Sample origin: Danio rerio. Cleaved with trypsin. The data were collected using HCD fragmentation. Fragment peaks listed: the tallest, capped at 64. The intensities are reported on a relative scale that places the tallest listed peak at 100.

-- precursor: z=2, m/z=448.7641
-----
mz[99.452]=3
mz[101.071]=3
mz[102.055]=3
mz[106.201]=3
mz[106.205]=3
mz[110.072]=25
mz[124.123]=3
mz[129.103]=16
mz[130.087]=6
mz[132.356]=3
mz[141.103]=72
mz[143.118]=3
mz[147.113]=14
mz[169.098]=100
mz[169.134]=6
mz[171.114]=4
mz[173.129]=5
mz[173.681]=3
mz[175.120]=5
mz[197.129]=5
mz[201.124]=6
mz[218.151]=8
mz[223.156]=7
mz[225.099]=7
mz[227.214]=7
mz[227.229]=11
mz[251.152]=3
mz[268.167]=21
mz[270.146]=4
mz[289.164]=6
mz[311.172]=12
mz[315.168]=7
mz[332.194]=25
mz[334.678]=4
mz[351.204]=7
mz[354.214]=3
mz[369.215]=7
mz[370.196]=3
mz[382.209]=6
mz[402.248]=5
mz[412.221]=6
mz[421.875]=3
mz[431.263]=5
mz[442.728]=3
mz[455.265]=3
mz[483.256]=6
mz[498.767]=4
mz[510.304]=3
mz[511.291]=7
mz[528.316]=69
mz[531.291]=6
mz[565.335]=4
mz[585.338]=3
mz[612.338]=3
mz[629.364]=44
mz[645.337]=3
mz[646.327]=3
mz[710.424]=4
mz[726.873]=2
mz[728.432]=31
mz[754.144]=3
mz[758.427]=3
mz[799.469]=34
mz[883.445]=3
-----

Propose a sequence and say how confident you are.
PAVTPVNAK
Assignment confidence: almost certain

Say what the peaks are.
147.11: y1
218.15: y2
332.19: y3
431.26: y4
528.32: y5
629.36: y6
728.43: y7
799.47: y8
169.10: b2
268.17: b3
369.22: b4
565.34: b6
129.10: y1-H2O
130.09: y1-NH3
201.12: y2-NH3
315.17: y3-NH3
511.29: y5-NH3
612.34: y6-NH3
710.42: y7-H2O
351.20: b4-H2O
141.10: a2
143.12: internal AV-CO
169.13: internal PV-CO
171.11: internal AV
197.13: internal PV
311.17: internal PVN
382.21: internal PVNA
412.22: internal TPVN

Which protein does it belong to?
Nucleolar and coiled-body phosphoprotein 1 isoform X2 (nolc1, A0AB32T3A9), residues 761 to 769.